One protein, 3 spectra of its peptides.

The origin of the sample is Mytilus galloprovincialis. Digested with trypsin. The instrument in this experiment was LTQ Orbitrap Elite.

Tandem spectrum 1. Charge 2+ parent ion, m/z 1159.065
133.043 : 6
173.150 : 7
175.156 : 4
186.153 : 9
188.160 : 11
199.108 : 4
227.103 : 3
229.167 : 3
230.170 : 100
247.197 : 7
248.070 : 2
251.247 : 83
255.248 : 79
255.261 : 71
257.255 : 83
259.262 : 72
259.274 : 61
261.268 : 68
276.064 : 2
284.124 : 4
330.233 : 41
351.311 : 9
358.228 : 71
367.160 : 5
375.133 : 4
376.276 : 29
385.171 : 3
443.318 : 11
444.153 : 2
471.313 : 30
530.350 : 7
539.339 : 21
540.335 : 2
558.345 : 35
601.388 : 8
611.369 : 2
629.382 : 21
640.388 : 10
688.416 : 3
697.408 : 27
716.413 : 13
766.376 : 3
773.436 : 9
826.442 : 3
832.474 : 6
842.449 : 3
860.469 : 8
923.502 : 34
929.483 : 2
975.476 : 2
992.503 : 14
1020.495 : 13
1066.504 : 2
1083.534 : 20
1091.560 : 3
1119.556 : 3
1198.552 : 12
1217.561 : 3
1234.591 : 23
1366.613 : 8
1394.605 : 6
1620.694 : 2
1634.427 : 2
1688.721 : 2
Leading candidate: [TMT6plex]-QLSASGSC[Carbamidomethyl]VDC[Carbamidomethyl]PEGTYK[TMT6plex]
Assignment confidence: 99%
Peaks accounted for:
ion	m/z
y1	376.276
y2	539.339
y3	640.388
y4	697.408
y5	826.442
y6	923.502
y7	1083.534
y8	1198.552
b1	358.228
b2	471.313
b3	558.345
b4	629.382
b5	716.413
b6	773.436
b7	860.469
b8	1020.495
b9	1119.556
b10	1234.591
y7-NH3	1066.504
b3-H2O	540.335
b4-H2O	611.369
b7-H2O	842.449
b10-NH3	1217.561
a1	330.233
a2	443.318
a3	530.350
a4	601.388
a5	688.416
a7	832.474
a8	992.503
internal PEG	284.124
internal C[Carbamidomethyl]VD	375.133
internal PEGT	385.171
internal C[Carbamidomethyl]PEG	444.153
immonium C(cam)	133.043
tag ion	230.170

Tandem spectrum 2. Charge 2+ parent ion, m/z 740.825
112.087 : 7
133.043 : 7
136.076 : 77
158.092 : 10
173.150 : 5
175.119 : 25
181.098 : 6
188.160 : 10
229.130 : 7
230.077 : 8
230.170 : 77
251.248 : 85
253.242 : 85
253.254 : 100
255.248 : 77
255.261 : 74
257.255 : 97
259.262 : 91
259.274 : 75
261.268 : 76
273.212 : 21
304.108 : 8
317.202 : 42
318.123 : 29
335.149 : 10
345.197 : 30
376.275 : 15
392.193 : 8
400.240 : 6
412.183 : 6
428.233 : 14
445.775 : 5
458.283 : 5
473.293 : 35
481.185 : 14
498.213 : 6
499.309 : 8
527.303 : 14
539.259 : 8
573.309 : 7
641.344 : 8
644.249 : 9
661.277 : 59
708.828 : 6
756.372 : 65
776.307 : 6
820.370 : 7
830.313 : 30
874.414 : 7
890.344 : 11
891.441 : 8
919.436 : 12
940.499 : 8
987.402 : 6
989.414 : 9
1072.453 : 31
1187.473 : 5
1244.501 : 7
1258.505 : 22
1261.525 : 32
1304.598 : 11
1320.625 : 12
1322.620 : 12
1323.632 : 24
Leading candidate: [TMT6plex]-DM[Oxidation]VNDYYC[Carbamidomethyl]R
Assignment confidence: 99%
Peaks accounted for:
ion	m/z
y1	175.119
y2	335.149
y3	498.213
y4	661.277
y5	776.307
y6	890.344
y7	989.414
b1	345.197
b5	820.370
y1-NH3	158.092
y2-NH3	318.123
y3-NH3	481.185
y4-NH3	644.249
y8-CH4SO	1072.453
b2-CH4SO	428.233
b3-CH4SO	527.303
b4-CH4SO	641.344
b5-CH4SO	756.372
b6-CH4SO	919.436
a1	317.202
prec-CH4SO++	708.828
immonium R-NH3	112.087
immonium C(cam)	133.043
immonium Y	136.076
tag ion	230.170

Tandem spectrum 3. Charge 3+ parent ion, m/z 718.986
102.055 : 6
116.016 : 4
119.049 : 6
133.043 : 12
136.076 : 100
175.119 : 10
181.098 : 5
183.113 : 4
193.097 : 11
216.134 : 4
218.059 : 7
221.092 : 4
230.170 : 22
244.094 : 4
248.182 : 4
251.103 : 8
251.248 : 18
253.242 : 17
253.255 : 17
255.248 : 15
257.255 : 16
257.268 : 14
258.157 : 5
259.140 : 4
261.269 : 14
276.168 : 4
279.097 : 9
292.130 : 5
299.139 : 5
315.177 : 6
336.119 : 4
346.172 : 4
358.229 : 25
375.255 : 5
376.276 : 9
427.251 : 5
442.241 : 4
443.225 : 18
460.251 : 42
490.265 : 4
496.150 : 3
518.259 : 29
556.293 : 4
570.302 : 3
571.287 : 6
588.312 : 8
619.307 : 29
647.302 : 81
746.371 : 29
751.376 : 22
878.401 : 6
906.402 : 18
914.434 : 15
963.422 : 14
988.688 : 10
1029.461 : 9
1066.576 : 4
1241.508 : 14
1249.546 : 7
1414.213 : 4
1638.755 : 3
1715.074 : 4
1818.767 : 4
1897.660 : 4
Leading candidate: [TMT6plex]-QC[Carbamidomethyl]EVC[Carbamidomethyl]GYDYYQPSTR
Assignment confidence: 99%
Peaks accounted for:
ion	m/z
y1	175.119
y2	276.168
y4	460.251
y5	588.312
y6	751.376
y7	914.434
y8	1029.461
y10	1249.546
b1	358.229
b2	518.259
b3	647.302
b4	746.371
b5	906.402
b6	963.422
b8	1241.508
y2-H2O	258.157
y2-NH3	259.140
y3-NH3	346.172
y4-H2O	442.241
y4-NH3	443.225
y5-H2O	570.302
y5-NH3	571.287
a2	490.265
a3	619.307
a5	878.401
internal GY-CO	193.097
internal C[Carbamidomethyl]G	218.059
internal GY	221.092
internal YD-CO	251.103
internal YD	279.097
internal YQ	292.130
internal GYD	336.119
internal C[Carbamidomethyl]GYD	496.150
immonium E	102.055
immonium C(cam)	133.043
immonium Y	136.076
tag ion	230.170

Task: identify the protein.
Uncharacterized protein (MGAL_10B058600, A0A8B6F3H4).